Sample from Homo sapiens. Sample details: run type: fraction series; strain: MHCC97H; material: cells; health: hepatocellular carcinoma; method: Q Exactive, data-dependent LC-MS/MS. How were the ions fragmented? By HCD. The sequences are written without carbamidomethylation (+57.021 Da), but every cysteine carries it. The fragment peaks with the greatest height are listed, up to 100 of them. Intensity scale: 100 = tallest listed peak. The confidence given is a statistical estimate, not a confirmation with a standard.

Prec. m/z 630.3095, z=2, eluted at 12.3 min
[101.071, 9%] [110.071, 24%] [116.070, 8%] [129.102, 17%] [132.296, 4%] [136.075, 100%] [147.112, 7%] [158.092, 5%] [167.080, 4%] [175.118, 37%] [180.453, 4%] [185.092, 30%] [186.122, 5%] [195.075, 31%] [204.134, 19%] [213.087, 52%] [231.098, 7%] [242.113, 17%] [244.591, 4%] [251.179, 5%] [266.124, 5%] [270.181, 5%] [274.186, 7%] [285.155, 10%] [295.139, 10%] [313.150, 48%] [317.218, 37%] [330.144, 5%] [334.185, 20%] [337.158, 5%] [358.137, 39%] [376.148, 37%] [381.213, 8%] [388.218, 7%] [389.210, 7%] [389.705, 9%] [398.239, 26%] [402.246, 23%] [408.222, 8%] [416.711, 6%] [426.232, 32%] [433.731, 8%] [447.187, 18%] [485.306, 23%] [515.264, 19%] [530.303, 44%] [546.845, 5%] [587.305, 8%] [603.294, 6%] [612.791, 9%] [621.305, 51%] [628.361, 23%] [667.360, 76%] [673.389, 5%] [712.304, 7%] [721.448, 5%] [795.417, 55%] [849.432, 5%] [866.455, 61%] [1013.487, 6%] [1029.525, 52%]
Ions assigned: 175.118 is y1, 274.186 is y2, 402.246 is y3, 530.303 is y4, 667.360 is y5, 334.185 is y5(2+), 795.417 is y6, 866.455 is y7, 433.731 is y7(2+), 1029.525 is y8, 515.264 is y8(2+), 231.098 is b2, 158.092 is y1-NH3, 389.705 is y6-NH3(2+), 849.432 is y7-NH3, 213.087 is b2-H2O, 376.148 is b3-H2O, 447.187 is b4-H2O, 712.304 is b6-H2O, 116.070 is a1, 621.305 is precursor-H2O(2+), 266.124 is internal QH, 337.158 is internal AQH, 101.071 is immonium Q, 110.071 is immonium H, 136.075 is immonium Y
Leading candidate: [Acetyl]-TSYAQHQQVR
Estimated confidence: confident, 99%
Chemical formula: C53H82N18O18
Calculated mass: 1258.6054 Da
Precursor error: -0.8 ppm
Matched intensity: 61%